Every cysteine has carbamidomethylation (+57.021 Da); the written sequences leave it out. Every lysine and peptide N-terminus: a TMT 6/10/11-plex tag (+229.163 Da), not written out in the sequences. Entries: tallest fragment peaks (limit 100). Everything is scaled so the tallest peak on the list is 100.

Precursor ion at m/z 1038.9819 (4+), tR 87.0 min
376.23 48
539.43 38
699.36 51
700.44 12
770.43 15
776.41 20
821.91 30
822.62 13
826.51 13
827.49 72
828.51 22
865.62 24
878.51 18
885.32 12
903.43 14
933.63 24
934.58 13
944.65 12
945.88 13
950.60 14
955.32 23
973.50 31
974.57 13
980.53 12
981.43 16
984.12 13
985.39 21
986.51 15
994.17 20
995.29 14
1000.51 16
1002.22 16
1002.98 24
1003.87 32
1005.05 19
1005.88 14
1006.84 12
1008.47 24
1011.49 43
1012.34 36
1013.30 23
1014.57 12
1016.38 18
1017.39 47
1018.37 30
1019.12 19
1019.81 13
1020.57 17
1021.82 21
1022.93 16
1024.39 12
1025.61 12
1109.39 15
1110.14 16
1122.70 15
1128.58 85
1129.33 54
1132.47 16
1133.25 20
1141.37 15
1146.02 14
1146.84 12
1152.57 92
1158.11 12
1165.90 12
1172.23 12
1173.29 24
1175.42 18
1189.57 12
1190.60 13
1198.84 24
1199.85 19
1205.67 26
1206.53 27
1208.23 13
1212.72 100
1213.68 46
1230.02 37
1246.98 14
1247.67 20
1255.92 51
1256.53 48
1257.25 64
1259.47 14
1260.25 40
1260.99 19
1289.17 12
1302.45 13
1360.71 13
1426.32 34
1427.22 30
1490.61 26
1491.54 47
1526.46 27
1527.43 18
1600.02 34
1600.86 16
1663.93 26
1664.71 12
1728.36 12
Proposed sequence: CLCLPGYGGDLCDVGLHFCSPGWEAFQGACYK 0.99
Precursor mass error: +2.9 ppm; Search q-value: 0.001; Protein: Brevican core protein (Bcan, Q61361); Position in protein: 646-677; Residues whose order the peaks leave open: C1-L4, P5-C19, P21-W23
Ions assigned: b19²⁺ (1212.72) | y5 (827.49) | y3 (699.36) | b20²⁺ (1256.53) | y1 (376.23) | y2 (539.43) | b23²⁺ (1426.32) | b26²⁺ (1600.02) | b25²⁺ (1526.46) | b24²⁺ (1490.61) | b27²⁺ (1663.93) | y13²⁺ (865.62) | y6 (955.32) | y5+i (828.51) | b4 (776.41) | b18²⁺ or b8-H2O (1132.47) | y4 (770.43) | y3+i (700.44) | b9-H2O (1189.57)

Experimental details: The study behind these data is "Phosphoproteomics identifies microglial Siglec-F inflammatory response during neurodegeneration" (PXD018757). The sample was sourced from Mus musculus. Conditions of this sample: method: TMT labelled, phosphopeptide enrichment, LC-MS/MS. The peptides result from digestion with trypsin. These are CID spectra. Fragment tolerance: 0.5 m/z.